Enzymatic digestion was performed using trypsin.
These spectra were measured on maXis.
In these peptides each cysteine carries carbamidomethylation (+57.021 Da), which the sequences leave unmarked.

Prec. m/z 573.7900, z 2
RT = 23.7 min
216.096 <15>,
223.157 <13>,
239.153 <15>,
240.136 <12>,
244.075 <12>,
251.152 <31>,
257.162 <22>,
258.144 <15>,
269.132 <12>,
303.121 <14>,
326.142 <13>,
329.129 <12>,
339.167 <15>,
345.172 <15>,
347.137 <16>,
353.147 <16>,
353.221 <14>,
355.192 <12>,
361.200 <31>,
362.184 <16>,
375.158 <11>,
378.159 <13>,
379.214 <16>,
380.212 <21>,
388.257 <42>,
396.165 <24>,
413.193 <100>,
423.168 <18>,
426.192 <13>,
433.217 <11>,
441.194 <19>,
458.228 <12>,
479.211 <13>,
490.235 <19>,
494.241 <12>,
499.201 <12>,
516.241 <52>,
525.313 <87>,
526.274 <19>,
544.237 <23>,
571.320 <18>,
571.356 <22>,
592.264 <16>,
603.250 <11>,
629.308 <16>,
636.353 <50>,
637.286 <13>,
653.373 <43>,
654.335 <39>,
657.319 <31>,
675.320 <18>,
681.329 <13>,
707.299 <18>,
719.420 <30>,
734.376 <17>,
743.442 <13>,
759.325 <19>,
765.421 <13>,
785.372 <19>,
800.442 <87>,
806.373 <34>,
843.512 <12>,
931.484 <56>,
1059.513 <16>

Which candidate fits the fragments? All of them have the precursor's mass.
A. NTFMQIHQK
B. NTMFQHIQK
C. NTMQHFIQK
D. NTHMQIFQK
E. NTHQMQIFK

Answer: B (NTMFQHIQK). How many b and y ions does each candidate match? 4 for A, 8 for B, 6 for C, 2 for D and 2 for E.

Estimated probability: 99%
Fragment ions:
y3+ +IQK: 388.257
y4+ +H: 525.313
y5+ +Q: 653.373
y6+ +F: 800.442
y7+ +M: 931.484
b2+ +NT: 216.096
b3+ +M: 347.137
b6+ +FQH: 759.325
y2-H2O+: 257.162
y2-NH3+: 258.144
y5-NH3+: 636.353
b3-H2O+: 329.129
FQH internal: 413.193
FQHI internal: 526.274
MFQH internal: 544.237